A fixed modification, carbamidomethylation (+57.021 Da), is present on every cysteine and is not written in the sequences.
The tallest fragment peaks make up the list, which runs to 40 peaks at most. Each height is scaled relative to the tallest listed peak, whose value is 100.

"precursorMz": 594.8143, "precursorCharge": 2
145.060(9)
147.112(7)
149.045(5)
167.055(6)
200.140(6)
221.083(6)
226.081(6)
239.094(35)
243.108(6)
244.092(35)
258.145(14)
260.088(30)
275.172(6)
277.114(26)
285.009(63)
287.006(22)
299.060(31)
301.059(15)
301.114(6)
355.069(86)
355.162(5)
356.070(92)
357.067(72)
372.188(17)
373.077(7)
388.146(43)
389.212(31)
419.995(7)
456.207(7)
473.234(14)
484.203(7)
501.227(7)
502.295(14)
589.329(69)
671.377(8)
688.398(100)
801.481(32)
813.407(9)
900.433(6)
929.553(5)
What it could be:
* NEKEIAQTQK - highly likely, 95%
Mods: none; Chemical formula: C49H85N15O19; Calculated monoisotopic mass: 1187.6146 Da; Backbone bonds with an ion: 6 of 9; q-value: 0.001; Order not fixed by the main ion series: N1-E2, I5-Q7
Ion assignments:
y1	147.112
b2-H2O	226.081
b2	244.092
y2-NH3	258.145
y2	275.172
b3-NH3	355.162
b3	372.188
a4	473.234
b4-NH3	484.203
b4	501.227
y6-NH3	671.377
y6	688.398
b7	813.407
Probable co-eluting peptide: SGDQIVSINQK, 2+, precursor 594.81. Ions: b2 145.060, b3 260.088, b4 388.146, y3 389.212, y4 502.295, y5 589.329, y7 801.481

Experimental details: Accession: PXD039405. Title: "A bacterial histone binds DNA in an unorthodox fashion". Sample details: organism: Bdellovibrio bacteriovorus; material: cells; extract: whole cell extract; method: Q Exactive, HCD, 120 min gradient. Cleaved with trypsin. Which fragmentation method? HCD.